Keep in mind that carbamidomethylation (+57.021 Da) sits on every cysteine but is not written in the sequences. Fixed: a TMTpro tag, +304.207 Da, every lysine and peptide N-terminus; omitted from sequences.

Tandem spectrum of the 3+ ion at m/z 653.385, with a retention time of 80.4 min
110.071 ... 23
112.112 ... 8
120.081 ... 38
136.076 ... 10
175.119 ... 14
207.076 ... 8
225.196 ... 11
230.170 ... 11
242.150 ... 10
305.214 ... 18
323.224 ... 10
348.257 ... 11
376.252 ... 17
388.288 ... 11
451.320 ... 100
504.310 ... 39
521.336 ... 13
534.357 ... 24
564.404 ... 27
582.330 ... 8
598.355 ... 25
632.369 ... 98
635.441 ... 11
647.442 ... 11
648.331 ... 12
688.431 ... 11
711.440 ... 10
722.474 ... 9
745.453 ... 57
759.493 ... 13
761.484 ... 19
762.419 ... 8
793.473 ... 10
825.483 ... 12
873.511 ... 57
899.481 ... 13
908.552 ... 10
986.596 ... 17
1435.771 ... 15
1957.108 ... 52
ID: AQQLQIFNLM(+15.99)K (confidence 0.99)
Chemical formula: C76[13C]14H150N18[15N]4O23S; Explained intensity: 65%; Bonds covered: 10 of 10; Protein: Regulator of G-protein signaling 14 (Rgs14, O08773); Protein positions: 157-167; Neutral mass: 1957.133 Da; Order not fixed by the main ion series: none
Interpreted peaks:
451.320	y1 +K
598.355	y2 +M(+15.99)
711.440	y3 +L
825.483	y4 +N
376.252	b1 +A
504.310	b2 +Q
632.369	b3 +Q
745.453	b4 +L
873.511	b5 +Q
986.596	b6 +I
534.357	y2-CH4SO
647.442	y3-CH4SO
761.484	y4-CH4SO
908.552	y5-CH4SO
348.257	a1
242.150	QL internal
120.081	imm. F
305.214	cleaved tag

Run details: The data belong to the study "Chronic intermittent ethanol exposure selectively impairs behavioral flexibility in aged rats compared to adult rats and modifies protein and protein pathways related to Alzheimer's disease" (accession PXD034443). The sample originates from Rattus norvegicus. Sample details: material: hippocampus; time: aged (70 weeks old at start); tmt mix: ethanol gavage and water gavage rats; fraction: 22. For digestion, trypsin was used. Recorded on Q Exactive HF.